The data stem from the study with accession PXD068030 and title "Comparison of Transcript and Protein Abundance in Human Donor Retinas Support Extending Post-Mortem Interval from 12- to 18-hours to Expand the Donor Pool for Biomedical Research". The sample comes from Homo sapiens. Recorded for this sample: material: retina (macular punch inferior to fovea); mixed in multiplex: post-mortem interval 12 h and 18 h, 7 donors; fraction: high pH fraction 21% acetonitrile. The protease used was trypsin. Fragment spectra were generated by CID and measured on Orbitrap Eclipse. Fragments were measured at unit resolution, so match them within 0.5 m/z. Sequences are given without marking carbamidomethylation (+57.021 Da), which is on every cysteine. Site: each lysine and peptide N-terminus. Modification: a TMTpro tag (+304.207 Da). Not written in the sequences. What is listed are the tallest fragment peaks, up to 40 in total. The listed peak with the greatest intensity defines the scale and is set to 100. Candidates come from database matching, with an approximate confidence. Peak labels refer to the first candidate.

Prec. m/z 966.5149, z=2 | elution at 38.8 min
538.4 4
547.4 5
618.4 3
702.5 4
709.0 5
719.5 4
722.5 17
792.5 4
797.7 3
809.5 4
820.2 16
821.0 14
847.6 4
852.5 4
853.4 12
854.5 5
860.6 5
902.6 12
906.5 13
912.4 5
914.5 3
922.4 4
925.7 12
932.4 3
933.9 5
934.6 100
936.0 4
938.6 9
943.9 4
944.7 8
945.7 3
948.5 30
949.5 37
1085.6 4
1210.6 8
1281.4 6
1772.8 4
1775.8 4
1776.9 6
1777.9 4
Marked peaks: 538.4: y(2) | 547.4: b(2) | 618.4: b(3) | 702.5: b(4)-NH3 | 719.5: b(4) | 722.5: y(4) | 847.6: b(5) | 934.6: a(6) | 944.7: b(6)-H2O | 945.7: b(6)-H2O isotope | 1085.6: y(7) | 1210.6: b(8)
Peptide: LEATQDM[Oxidation]TPSSK
Match probability: 0.90
Modified residues: oxidation on M7
Chemical formula: C69[13C]14H140N16[15N]4O29S
Precursor error: -0.7 ppm
Bonds covered: 6 of 11
Source protein: Microtubule-associated protein 2 (MAP2, P11137)
Location: 1072-1083
Organism: Homo sapiens